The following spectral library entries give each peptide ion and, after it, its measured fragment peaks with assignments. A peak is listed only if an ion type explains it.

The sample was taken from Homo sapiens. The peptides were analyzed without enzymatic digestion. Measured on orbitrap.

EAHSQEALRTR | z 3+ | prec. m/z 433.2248
175.1195 14 y1
201.0877 5 b2
320.1357 5 b3-H2O
415.2448 4 y3-NH3
528.3270 5 y4-NH3
599.3641 6 y5-NH3
616.3905 12 y5
728.4066 6 y6-NH3
856.4617 8 y7-NH3
873.4960 12 y7
942.5122 7 y8-H2O
943.4971 3 y8-NH3
960.5255 100 y8
1080.5613 5 y9-NH3
1097.5839 56 y9
1168.6229 4 y10
Conf.: 0.99